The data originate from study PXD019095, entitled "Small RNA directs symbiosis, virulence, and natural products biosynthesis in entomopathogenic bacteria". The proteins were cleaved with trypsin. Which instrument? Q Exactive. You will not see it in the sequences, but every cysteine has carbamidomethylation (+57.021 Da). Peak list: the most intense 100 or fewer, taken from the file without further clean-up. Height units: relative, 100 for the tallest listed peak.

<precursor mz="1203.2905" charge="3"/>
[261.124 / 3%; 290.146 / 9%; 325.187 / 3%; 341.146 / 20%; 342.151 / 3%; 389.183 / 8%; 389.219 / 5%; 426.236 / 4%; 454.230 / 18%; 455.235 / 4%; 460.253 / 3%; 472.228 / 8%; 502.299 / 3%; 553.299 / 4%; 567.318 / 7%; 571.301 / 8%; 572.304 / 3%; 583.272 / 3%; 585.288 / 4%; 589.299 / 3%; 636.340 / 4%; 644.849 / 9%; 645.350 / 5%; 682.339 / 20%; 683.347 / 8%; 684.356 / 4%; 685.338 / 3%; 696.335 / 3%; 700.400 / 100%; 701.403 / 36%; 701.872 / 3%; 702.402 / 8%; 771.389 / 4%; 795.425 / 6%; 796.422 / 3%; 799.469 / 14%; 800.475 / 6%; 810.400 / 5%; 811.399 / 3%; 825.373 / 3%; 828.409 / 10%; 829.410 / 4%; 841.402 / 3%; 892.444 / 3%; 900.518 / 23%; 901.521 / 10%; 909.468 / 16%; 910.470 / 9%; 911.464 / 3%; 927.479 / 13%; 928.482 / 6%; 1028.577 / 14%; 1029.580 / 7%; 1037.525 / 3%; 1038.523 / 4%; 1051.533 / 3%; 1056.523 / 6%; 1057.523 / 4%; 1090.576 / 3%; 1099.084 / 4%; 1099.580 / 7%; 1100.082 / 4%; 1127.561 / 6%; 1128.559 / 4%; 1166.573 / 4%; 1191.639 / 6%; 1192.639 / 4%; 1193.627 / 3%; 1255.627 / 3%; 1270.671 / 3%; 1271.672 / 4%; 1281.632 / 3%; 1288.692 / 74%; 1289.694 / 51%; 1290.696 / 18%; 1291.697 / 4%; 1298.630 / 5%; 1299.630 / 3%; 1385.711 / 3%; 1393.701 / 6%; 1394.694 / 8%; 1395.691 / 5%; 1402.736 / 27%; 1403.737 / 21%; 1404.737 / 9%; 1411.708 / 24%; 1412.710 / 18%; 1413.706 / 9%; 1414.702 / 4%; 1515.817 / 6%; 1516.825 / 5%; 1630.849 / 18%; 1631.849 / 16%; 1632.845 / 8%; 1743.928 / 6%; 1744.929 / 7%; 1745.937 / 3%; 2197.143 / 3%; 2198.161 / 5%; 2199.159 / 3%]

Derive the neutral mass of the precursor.
Result 3606.850 Da; calc: (m/z − 1.00728) × 3.

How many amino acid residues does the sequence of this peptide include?
It contains 33 residues.

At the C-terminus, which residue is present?
It is arginine (R).

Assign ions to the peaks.
700.40 [y6], 1288.69 [y11], 1289.69 [y11 isotope], 701.40 [y6 isotope], 1402.74 [y12], 1411.71 [b14], 900.52 [y8], 1403.74 [y12 isotope], 341.15 [int(PQD)], 682.34 [b7-H2O], 454.23 [b5-H2O], 1630.85 [y14], 1290.70 [y11 2nd isotope], 1412.71 [b14 isotope], 909.47 [b9-H2O], 1631.85 [y14 isotope], 799.47 [y7], 1028.58 [y9], 927.48 [b9], 901.52 [y8 isotope], 828.41 [b8], 290.15 [y2], 1413.71 [b14 2nd isotope], 1404.74 [y12 2nd isotope], 644.85 [y11++], 910.47 [b9-H2O isotope], 1394.69 [b14-NH3], 702.40 [y6 2nd isotope], 683.35 [b7-H2O isotope], 389.18 [int(PYQ)], 1632.85 [y14 2nd isotope], 1099.58 [y19++ isotope], 567.32 [int(PQDLI)], 1029.58 [y9 isotope], 1744.93 [y15 isotope], 1056.52 [b10], 1393.70 [b14-H2O], 1127.56 [b11], 1191.64 [y10], 928.48 [b9 isotope], 1515.82 [y13], 1743.93 [y15], 800.48 [y7 isotope], 1516.83 [y13 isotope], 810.40 [b8-H2O], 645.35 [y11++ isotope], 389.22 [y3], 1298.63 [b13], 2198.16 [y19 isotope], 1395.69 [b14-NH3 isotope], 1192.64 [y10 isotope], 1099.08 [y19++], 1100.08 [y19++ 2nd isotope], 1166.57 [b12-H2O], 455.24 [b5-H2O isotope], 1271.67 [y11-NH3], 1128.56 [b11 isotope], 1291.70 [y11 3rd isotope], 829.41 [b8 isotope], 636.34 [y11-NH3++], 553.30 [b6-H2O], 684.36 [b7-H2O 2nd isotope], 1057.52 [b10 isotope], 426.24 [int(QTVP)], 1414.70 [b14 3rd isotope], 1299.63 [b13 isotope], 325.19 [b4-H2O], 342.15 [int(PQD) isotope], 261.12 [int(PY)], 502.30 [y4], 1745.94 [y15 2nd isotope], 2197.14 [y19], 1270.67 [y11-H2O], 911.46 [b9-H2O 2nd isotope], 701.87 [y12++], 1090.58 [y19-NH3++], 2199.16 [y19 2nd isotope], 589.30 [int(PYQTV)], 811.40 [b8-H2O isotope], 1193.63 [y10 2nd isotope], 1385.71 [y12-NH3]

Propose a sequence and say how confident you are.
GVSVEVEQVEAGNLPQDLIDLNPYQTVPTLVDR
Probability: 99%

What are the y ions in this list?
y2, y3, y4, y6, y7, y8, y9, y10, y11, y12, y13, y14, y15 and y19.